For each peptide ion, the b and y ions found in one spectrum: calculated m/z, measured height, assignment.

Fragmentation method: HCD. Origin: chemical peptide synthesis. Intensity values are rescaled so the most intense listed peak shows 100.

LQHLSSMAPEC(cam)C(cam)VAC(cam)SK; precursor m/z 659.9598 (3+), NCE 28
147.113 -- 2 [y1]
234.145 -- 6 [y2]
362.659 -- 1 [y6^2+]
379.209 -- 6 [b3]
394.175 -- 8 [y3]
399.202 -- 2 [b7^2+]
434.721 -- 2 [b8^2+]
442.675 -- 6 [y7^2+]
465.213 -- 15 [y4]
483.247 -- 2 [b9^2+]
492.293 -- 4 [b4]
555.722 -- 100 [y9^2+]
564.281 -- 8 [y5]
579.325 -- 3 [b5]
591.241 -- 9 [y10^2+]
666.357 -- 4 [b6]
724.312 -- 15 [y6]
797.397 -- 11 [b7]
868.435 -- 45 [b8]
884.342 -- 23 [y7]
1013.385 -- 10 [y8]
1094.530 -- 3 [b10]
1110.438 -- 24 [y9]
1181.475 -- 2 [y10]

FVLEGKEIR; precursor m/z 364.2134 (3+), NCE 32
175.119 -- 33 [y1]
247.144 -- 10 [b2]
273.174 -- 3 [y4^2+]
288.203 -- 63 [y2]
301.685 -- 22 [y5^2+]
366.206 -- 12 [y6^2+]
417.246 -- 37 [y3]
422.748 -- 23 [y7^2+]
472.282 -- 3 [y8^2+]
545.341 -- 9 [y4]
602.362 -- 100 [y5]
731.405 -- 70 [y6]
844.489 -- 9 [y7]

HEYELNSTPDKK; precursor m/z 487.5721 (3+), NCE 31
147.113 -- 11 [y1]
244.147 -- 11 [y4^2+]
267.109 -- 25 [b2]
275.208 -- 44 [y2]
280.111 -- 3 [b4^2+]
294.671 -- 4 [y5^2+]
336.653 -- 3 [b5^2+]
338.187 -- 3 [y6^2+]
390.235 -- 5 [y3]
393.674 -- 4 [b6^2+]
395.209 -- 8 [y7^2+]
430.172 -- 23 [b3]
437.190 -- 6 [b7^2+]
451.751 -- 2 [y8^2+]
487.287 -- 94 [y4]
559.215 -- 100 [b4]
588.335 -- 18 [y5]
597.804 -- 1 [y10^2+]
657.802 -- 2 [b11^2+]
662.325 -- 2 [y11^2+]
672.299 -- 58 [b5]
675.367 -- 34 [y6]
786.342 -- 21 [b6]
789.410 -- 18 [y7]
873.374 -- 7 [b7]
902.494 -- 3 [y8]
974.421 -- 2 [b8]

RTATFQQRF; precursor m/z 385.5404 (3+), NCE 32
165.100 -- 5 [b3^2+]
166.086 -- 27 [y1]
258.156 -- 20 [b2]
322.187 -- 12 [y2]
329.193 -- 50 [b3]
430.241 -- 100 [b4]
450.246 -- 65 [y3]
577.309 -- 18 [b5]
578.305 -- 74 [y4]
725.373 -- 20 [y5]

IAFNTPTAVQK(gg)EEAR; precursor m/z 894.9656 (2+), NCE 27
175.119 -- 2 [y1]
185.128 -- 7 [b2]
246.156 -- 3 [y2]
332.197 -- 3 [b3]
375.199 -- 4 [y3]
446.240 -- 5 [b4]
504.241 -- 4 [y4]
547.287 -- 8 [b5]
621.826 -- 21 [y10^2+]
672.349 -- 7 [y11^2+]
729.371 -- 4 [y12^2+]
746.379 -- 6 [y5]
802.905 -- 9 [y13^2+]
838.424 -- 4 [y14^2+]
874.438 -- 15 [y6]
915.493 -- 1 [b9]
973.506 -- 11 [y7]
1044.543 -- 8 [y8]
1145.591 -- 7 [y9]
1242.644 -- 100 [y10]
1343.691 -- 14 [y11]
1457.734 -- 8 [y12]
1604.803 -- 1 [y13]

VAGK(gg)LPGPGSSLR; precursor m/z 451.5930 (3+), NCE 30
171.113 -- 14 [b2]
175.119 -- 7 [y1]
228.134 -- 2 [b3]
288.203 -- 1 [y2]
308.674 -- 24 [y6^2+]
337.185 -- 1 [y7^2+]
375.235 -- 3 [y3]
385.711 -- 13 [y8^2+]
442.253 -- 6 [y9^2+]
462.267 -- 7 [y4]
470.272 -- 3 [b4]
519.289 -- 20 [y5]
563.322 -- 2 [y10^2+]
583.356 -- 7 [b5]
591.833 -- 1 [y11^2+]
616.341 -- 23 [y6]
627.352 -- 2 [y12^2+]
673.363 -- 25 [y7]
737.430 -- 4 [b7]
770.416 -- 100 [y8]
883.500 -- 13 [y9]

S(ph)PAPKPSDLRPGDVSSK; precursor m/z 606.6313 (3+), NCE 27
147.113 -- 3 [y1]
234.145 -- 2 [y2]
265.058 -- 3 [b2]
321.177 -- 2 [y3]
336.096 -- 7 [b3]
420.245 -- 9 [y4]
479.769 -- 100 [y9^2+]
629.325 -- 11 [y12^2+]
642.311 -- 1 [b12^2+]
689.346 -- 2 [y7]
693.373 -- 5 [y13^2+]
699.824 -- 7 [b13^2+]
741.899 -- 51 [y14^2+]
777.418 -- 3 [y15^2+]
792.875 -- 2 [b15^2+]
836.391 -- 2 [b16^2+]
860.355 -- 20 [b8]
1257.643 -- 3 [y12]

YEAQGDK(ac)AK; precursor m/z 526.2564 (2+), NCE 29
147.113 -- 5 [y1]
218.150 -- 4 [y2]
293.113 -- 59 [b2]
344.685 -- 2 [y6^2+]
364.150 -- 10 [b3]
380.203 -- 4 [y7^2+]
388.255 -- 8 [y3]
492.209 -- 2 [b4]
503.282 -- 4 [y4]
560.304 -- 44 [y5]
688.362 -- 18 [y6]
759.400 -- 100 [y7]
888.442 -- 16 [y8]

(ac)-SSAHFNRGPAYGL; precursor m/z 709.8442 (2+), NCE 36
132.102 -- 10 [y1]
189.123 -- 17 [y2]
217.082 -- 9 [b2]
288.119 -- 8 [b3]
352.187 -- 10 [y3]
421.699 -- 10 [b7^2+]
425.178 -- 56 [b4]
450.210 -- 39 [b8^2+]
498.736 -- 27 [b9^2+]
534.255 -- 59 [b10^2+]
566.288 -- 28 [y10^2+]
572.246 -- 10 [b5]
577.298 -- 5 [y6]
615.786 -- 10 [b11^2+]
644.297 -- 8 [b12^2+]
645.323 -- 2 [y12^2+]
686.289 -- 5 [b6]
733.399 -- 11 [y7]
842.390 -- 8 [b7]
847.442 -- 45 [y8]
899.412 -- 13 [b8]
994.510 -- 100 [y9]
996.465 -- 1 [b9]
1067.502 -- 14 [b10]
1131.569 -- 40 [y10]
1202.607 -- 11 [y11]
1230.565 -- 2 [b11]
1287.587 -- 2 [b12]
1289.639 -- 1 [y12]

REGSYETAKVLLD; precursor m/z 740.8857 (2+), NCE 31
247.129 -- 12 [y2]
360.213 -- 3 [y3]
412.183 -- 2 [b7^2+]
459.281 -- 2 [y4]
511.749 -- 9 [b9^2+]
561.283 -- 100 [b10^2+]
587.376 -- 4 [y5]
593.268 -- 4 [b5]
617.825 -- 76 [b11^2+]
674.367 -- 29 [b12^2+]
722.310 -- 18 [b6]
823.358 -- 20 [b7]
894.395 -- 67 [b8]
1022.490 -- 33 [b9]
1121.559 -- 13 [b10]
1234.643 -- 3 [b11]

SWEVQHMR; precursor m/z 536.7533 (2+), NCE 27
175.119 -- 8 [y1]
274.119 -- 58 [b2]
306.159 -- 11 [y2]
335.676 -- 3 [y5^2+]
400.198 -- 16 [y6^2+]
403.161 -- 25 [b3]
443.218 -- 20 [y3]
493.237 -- 20 [y7^2+]
502.230 -- 7 [b4]
571.277 -- 35 [y4]
670.345 -- 49 [y5]
767.347 -- 3 [b6]
799.388 -- 100 [y6]
898.388 -- 2 [b7]